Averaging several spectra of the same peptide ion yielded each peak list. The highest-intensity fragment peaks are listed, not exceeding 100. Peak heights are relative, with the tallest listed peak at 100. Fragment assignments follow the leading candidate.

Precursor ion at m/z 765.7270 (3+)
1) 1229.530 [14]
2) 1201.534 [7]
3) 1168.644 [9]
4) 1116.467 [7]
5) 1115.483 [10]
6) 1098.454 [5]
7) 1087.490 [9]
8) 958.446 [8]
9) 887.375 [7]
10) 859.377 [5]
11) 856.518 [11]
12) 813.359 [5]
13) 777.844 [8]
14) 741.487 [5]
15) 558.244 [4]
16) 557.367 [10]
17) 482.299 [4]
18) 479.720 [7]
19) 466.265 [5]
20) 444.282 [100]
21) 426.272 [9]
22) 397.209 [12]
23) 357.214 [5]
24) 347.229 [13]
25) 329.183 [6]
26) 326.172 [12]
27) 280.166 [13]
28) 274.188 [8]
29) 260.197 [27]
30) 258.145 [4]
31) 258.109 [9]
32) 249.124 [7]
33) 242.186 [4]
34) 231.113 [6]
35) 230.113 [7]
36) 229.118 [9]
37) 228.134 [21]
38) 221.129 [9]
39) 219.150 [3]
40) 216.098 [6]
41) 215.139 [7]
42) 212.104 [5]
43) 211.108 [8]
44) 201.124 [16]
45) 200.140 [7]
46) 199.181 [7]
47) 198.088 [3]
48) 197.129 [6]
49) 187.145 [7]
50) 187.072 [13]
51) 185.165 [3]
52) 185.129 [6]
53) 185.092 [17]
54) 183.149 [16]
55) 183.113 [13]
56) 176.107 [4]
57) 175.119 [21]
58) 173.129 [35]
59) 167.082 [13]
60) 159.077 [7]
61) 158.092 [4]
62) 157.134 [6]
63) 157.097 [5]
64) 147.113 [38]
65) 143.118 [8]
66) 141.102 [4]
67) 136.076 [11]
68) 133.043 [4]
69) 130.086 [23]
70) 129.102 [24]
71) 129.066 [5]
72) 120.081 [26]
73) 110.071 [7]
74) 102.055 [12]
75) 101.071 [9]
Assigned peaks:
- y4, 444.282
- y1, 147.113
- internal SL-CO, 173.129
- y2, 260.197
- F immonium, 120.081
- y1-H2O, 129.102
- y1-NH3, 130.086
- b2, 228.134
- internal PS, 185.092
- internal SL, 201.124
- b10, 1229.530
- internal DA, 187.072
- internal PS-H2O, 167.082
- y3, 347.229
- internal SL-H2O, 183.113
- internal PLD, 326.172
- internal PLDA, 397.209
- y8, 856.518
- b9, 1115.483
- y5, 557.367
- Q immonium, 101.071
- internal LD, 229.118
- internal TF-CO, 221.129
- a9, 1087.490
- y4-H2O, 426.272
- b2-NH3, 211.108
- internal DA-CO, 159.077
- internal TF, 249.124
- a2, 200.140
- internal TQ, 230.113
- a10, 1201.534
- internal TF-H2O, 231.113
- internal AL, 185.129
- internal NT, 216.098
- b3, 329.183
- internal AL-CO, 157.134
- internal PS-CO, 157.097
- y7, 741.487
- b9-NH3, 1098.454
- internal NP, 212.104
- y2-H2O, 242.186
- C(cam) immonium, 133.043
- internal NT-H2O, 198.088
Possible sequences:
- INTQC[+57.0215]TFVENPLDALIPSLK with a sodium ion in place of a proton (+21.982 Da) (unlocalised), probability 99%
Species: Escherichia coli

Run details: In terms of species, the sample is from Escherichia coli. Spectra were acquired by HCD fragmentation.